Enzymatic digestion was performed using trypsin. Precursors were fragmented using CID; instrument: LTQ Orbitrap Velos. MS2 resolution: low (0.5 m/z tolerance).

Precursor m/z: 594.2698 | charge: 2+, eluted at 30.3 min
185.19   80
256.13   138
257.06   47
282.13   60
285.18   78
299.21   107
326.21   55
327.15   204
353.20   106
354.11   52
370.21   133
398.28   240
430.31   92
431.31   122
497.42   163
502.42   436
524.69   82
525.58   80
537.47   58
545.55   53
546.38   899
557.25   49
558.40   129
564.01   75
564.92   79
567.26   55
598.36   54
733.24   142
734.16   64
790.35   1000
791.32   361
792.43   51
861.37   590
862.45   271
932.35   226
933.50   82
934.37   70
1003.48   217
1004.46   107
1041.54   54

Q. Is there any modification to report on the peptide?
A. Yes, report phosphorylation on Y7.

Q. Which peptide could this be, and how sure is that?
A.
1. ALAAAGY(ph)DVEK (99%)

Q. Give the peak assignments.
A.
  733.24 y5
  790.35 y6 +G
  861.37 y7 +A
  431.31 y7++
  932.35 y8 +A
  1003.48 y9 +A
  502.42 y9++
  185.19 b2 +AL
  256.13 b3 +A
  327.15 b4 +A
  398.28 b5 +A
  1041.54 b10
  299.21 a4
  734.16 y5 13C
  791.32 y6 13C
  862.45 y7 13C
  933.50 y8 13C
  1004.46 y9 13C

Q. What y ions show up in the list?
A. y5, y6, y7, y8 and y9.

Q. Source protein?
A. Histone H1.4 (H1-4, P10412), residues 65 to 75; the same sequence is also encoded elsewhere (other genes: 4).